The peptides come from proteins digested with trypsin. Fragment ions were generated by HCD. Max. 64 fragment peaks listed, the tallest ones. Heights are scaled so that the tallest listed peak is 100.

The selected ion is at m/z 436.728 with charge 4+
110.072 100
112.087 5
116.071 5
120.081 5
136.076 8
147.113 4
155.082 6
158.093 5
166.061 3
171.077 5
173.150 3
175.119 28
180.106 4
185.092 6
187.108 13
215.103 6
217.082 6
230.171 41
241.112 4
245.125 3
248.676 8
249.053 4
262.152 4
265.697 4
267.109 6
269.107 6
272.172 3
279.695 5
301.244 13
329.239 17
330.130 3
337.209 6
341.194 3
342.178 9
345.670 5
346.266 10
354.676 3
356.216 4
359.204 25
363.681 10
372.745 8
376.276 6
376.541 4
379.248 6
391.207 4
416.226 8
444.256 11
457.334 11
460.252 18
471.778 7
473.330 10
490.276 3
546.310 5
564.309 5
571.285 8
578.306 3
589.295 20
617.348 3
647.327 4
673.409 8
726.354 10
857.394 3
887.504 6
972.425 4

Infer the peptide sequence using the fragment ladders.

The uncharged mass of the precursor at m/z 436.728 (4+) is 1742.883 Da.

Series: y; read from: C-terminus; start: water plus a proton (19.018):
y1 175.119: +156.101 = R
y2 262.152: +87.033 = S
y3 359.204: +97.052 = P
y4 460.252: +101.048 = T
y5 589.295: +129.043 = E
y6 726.354: +137.059 = H
y7 857.394: +131.040 = M
y8 972.425: +115.031 = D
Subtract the last y ion from the whole peptide (MH+): 771.47 = a gap, left open

b ions, from the N-terminus, starting at a proton (1.007):
b2 457.334: +456.327 = a gap, perhaps K(+229.16) + V
b4 673.409: +216.075 = a gap, perhaps D + T, or E + S
b6 887.504: +214.095 = a gap, perhaps D + V

The complement of y 972.425 lies 99.06 from b 673.409: V

These singly charged ions give only part of the sequence: (456.327 Da)(216.075 Da)VDMHETPSR.

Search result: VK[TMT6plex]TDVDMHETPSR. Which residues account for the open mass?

456.327 = VK[TMT6plex] (calculated 456.326)
216.075 = TD (calculated 216.075)
The peptide's calculated mass is 1742.882 Da.

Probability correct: 99%
Explained peaks:
* 110.072 = H immonium
* 112.087 = R-NH3 immonium
* 158.093 = y1-NH3
* 175.119 = y1
* 180.106 = y3^2+
* 185.092 = int. PS
* 187.108 = int. DV-CO
* 215.103 = int. DV
* 217.082 = int. TD
* 230.171 = whole tag
* 241.112 = int. MH-CO
* 245.125 = y2-NH3
* 262.152 = y2
* 267.109 = int. HE
* 269.107 = int. MH
* 279.695 = b3^2+
* 330.130 = int. DVD
* 337.209 = b4^2+
* 341.194 = y3-H2O
* 342.178 = y3-NH3
* 354.676 = y6-H2O^2+
* 359.204 = y3
* 363.681 = y6^2+
* 444.256 = b6^2+
* 457.334 = b2
* 460.252 = y4
* 571.285 = y5-H2O
* 578.306 = b8^2+
* 589.295 = y5
* 673.409 = b4
* 726.354 = y6
* 857.394 = y7
* 887.504 = b6
* 972.425 = y8